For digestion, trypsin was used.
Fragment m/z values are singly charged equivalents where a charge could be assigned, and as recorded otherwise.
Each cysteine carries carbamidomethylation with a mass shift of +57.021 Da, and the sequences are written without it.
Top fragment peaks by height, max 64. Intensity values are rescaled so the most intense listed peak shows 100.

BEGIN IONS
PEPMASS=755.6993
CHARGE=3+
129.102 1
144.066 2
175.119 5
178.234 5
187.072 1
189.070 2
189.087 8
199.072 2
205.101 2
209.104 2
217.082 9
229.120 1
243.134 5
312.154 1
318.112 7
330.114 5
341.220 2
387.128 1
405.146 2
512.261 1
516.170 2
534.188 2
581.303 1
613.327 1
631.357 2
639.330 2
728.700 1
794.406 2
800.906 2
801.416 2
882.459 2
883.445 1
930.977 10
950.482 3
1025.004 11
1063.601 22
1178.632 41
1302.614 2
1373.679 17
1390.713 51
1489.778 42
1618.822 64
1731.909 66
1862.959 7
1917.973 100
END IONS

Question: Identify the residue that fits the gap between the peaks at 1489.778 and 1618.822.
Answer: The spacing comes out at 129.044. That corresponds to glutamate (E), residue mass 129.043.

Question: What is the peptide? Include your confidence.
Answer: DTMGELEVPDDRLYGAQTVR - 99%

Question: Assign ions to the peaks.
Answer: 1917.97 = y(17); 1731.91 = y(15); 1618.82 = y(14); 1390.71 = y(12); 1489.78 = y(13); 1178.63 = y(10); 1063.60 = y(9); 1373.68 = y(12)-NH3; 1025.00 = y(18)²⁺; 930.98 = y(16)²⁺; 217.08 = b(2); 189.09 = a(2); 318.11 = int MGE; 175.12 = y(1); 243.13 = int EL; 330.11 = b(3)-H2O; 950.48 = y(17)-H2O²⁺; 534.19 = b(5); 189.07 = int MG; 405.15 = b(4); 631.36 = y(6); 800.91 = y(14)-H2O²⁺; 199.07 = b(2)-H2O; 312.15 = int VPD; 581.30 = y(10)-NH3²⁺; 187.07 = int GE; 229.12 = int EV